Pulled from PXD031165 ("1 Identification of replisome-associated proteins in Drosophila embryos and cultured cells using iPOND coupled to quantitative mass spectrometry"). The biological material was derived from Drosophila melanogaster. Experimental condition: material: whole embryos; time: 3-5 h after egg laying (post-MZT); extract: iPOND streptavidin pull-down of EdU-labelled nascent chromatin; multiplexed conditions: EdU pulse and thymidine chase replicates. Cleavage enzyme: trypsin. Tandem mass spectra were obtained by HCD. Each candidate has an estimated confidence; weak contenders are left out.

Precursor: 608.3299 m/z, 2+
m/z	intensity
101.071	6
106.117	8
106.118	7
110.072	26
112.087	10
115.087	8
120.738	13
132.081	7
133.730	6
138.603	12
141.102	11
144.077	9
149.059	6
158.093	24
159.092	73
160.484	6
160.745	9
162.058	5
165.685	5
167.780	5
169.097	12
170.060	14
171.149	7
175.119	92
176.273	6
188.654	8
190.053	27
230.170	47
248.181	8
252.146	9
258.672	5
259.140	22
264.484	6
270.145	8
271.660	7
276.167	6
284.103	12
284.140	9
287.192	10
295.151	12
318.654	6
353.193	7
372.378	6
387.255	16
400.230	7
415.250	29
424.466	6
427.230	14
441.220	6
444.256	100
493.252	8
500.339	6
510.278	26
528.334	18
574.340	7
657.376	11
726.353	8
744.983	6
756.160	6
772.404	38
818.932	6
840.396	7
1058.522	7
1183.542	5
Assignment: (tmt)-GQIEDPATR (confidence 0.99)
Modifications: a TMT 6/10/11-plex tag on the N-terminus; Molecular formula: C48[13C]4H87N14[15N]O18; Calculated monoisotopic mass: 1214.6458 Da; Mass error: -0.5 ppm; Precursor neutral mass: 1214.645 Da; Stretches of unproven order: P6-A7
Fragment ions:
175.12	y1
276.17	y2
444.26	y4
287.19	b1
415.25	b2
528.33	b3
657.38	b4
772.40	b5
158.09	y1-NH3
259.14	y2-NH3
427.23	y4-NH3
387.26	a2
500.34	a3
141.10	internal-PA-CO
169.10	internal-PA
270.15	internal-PAT
101.07	imm(Q)
112.09	imm(R-NH3)
230.17	cleaved tag